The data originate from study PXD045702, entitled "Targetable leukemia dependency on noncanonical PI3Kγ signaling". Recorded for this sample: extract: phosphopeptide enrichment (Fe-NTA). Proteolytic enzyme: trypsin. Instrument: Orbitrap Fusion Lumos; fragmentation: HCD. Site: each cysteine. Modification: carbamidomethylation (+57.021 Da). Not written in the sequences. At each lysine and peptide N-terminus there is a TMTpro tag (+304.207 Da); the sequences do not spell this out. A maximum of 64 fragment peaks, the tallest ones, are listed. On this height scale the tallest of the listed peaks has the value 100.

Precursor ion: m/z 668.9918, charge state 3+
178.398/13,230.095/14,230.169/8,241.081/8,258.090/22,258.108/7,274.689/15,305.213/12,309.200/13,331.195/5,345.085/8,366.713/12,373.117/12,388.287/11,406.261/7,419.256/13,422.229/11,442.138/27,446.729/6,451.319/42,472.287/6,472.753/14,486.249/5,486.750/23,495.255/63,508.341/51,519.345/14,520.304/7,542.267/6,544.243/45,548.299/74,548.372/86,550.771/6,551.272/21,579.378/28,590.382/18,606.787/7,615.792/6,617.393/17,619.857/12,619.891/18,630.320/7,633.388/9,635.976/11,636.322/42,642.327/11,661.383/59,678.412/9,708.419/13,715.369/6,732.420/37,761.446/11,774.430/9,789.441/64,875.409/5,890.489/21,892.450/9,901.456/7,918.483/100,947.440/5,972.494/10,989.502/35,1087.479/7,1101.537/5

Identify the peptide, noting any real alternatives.
* NELQEPCDS(+79.97)PK (secure)

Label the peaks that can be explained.
230.095,internal PC-CO
258.090,internal PC
258.108,internal QE
274.689,y2²⁺
305.213,intact tag
309.200,y3-H3PO4²⁺
366.713,y4-H3PO4²⁺
373.117,internal PCD
419.256,b1
446.729,y5-H3PO4²⁺
451.319,y1
495.255,y6-H3PO4²⁺
520.304,a2
544.243,y6²⁺
548.299,b2
548.372,y2
617.393,y3-H3PO4
633.388,a3
661.383,b3
715.369,y3
732.420,y4-H3PO4
761.446,a4
789.441,b4
890.489,a5
892.450,y5-H3PO4
901.456,b5-NH3
918.483,b5
989.502,y6-H3PO4
1087.479,y6

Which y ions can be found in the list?
y1, y2, y3 and y6.